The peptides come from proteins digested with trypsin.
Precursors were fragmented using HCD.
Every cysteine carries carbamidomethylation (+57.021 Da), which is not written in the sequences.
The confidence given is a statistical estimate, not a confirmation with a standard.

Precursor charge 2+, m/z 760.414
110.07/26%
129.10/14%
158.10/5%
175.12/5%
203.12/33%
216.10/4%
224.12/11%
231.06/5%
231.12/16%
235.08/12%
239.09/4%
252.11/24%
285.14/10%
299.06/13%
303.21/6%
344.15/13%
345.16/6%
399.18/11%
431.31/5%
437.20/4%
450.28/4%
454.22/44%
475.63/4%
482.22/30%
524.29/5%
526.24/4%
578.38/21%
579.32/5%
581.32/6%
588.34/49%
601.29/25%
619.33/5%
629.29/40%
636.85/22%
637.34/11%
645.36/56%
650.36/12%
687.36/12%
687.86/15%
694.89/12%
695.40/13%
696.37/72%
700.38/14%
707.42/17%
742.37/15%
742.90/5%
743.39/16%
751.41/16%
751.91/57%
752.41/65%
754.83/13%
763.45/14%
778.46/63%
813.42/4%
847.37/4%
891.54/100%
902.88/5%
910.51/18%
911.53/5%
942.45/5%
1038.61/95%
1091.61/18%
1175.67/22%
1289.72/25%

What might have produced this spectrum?
MVNHFIAEFKRK, probability 0.99

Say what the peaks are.
303.21	y2
431.31	y3
578.38	y4
707.42	y5
778.46	y6
891.54	y7
1038.61	y8
1175.67	y9
588.34	y9++
1289.72	y10
645.36	y10++
694.89	y11++
231.12	b2
345.16	b3
482.22	b4
629.29	b5
742.37	b6
942.45	b8
687.36	b11++
129.10	y1-H2O
636.85	y10-NH3++
203.12	a2
454.22	a4
601.29	a5
751.41	p-H2O++
751.91	p-NH3++
224.12	int. NH-CO
252.11	int. NH
285.14	int. HF
399.18	int. NHF
110.07	imm(H)
687.86	b11++ isotope
695.40	y11++ isotope
752.41	p-NH3++ isotope

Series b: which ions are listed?
b2, b3, b4, b5, b6, b8 and b11.

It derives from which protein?
Heat shock cognate 71 kDa protein (HSPA8, P11142), residues 237 to 248.